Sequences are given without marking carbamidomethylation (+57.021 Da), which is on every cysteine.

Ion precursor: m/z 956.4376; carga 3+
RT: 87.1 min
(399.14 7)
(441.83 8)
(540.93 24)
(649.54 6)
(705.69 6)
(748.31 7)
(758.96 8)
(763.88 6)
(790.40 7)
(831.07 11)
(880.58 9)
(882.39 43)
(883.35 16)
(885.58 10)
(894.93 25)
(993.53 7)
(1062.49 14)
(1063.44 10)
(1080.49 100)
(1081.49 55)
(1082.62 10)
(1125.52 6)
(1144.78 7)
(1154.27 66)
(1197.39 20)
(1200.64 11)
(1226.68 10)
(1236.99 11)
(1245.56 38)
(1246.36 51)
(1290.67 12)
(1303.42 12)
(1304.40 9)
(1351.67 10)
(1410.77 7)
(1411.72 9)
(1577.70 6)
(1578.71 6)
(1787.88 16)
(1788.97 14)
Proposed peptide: FDDPSPETVHPEPEPIPTPSDAIHNE (90%)
Modifications: none
Chemical formula: C126H183N31O46
Calculated mass: 2866.2933 Da
Share of listed intensity explained: 63%
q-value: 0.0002
Species: Schizosaccharomyces pombe
Order taken from the database: F1-D2, S5-H10, P11-E12, P13-E14, P15-I16, P17-T18, P19-I23, H24-E26
Peak labels: 399.14 -> y3+; 441.83 -> y8++; 540.93 -> y10++; 758.96 -> y14++; 831.07 -> y23+++; 882.39 -> y8+; 883.35 -> y8+ 13C; 885.58 -> b16-H2O++; 993.53 -> b18++; 1062.49 -> y10-H2O+; 1063.44 -> y10-H2O+ 13C; 1080.49 -> y10+; 1081.49 -> y10+ 13C; 1125.52 -> b10+; 1144.78 -> y21-H2O++; 1197.39 -> y22++; 1245.56 -> y23++; 1290.67 -> y12+; 1303.42 -> y24++; 1577.70 -> b14+; 1578.71 -> b14+ 13C; 1787.88 -> b16+; 1788.97 -> b16+ 13C

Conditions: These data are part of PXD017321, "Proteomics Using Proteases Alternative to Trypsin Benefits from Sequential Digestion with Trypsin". The sample was taken from Schizosaccharomyces pombe OY26. Recorded for this sample: strain: oy26; material: whole cell lysate; extract: in-gel digest with GluC. Protease used: Glu-C. Measured on LTQ Orbitrap Elite (CID). Expect fragment mass errors of up to 0.5 m/z.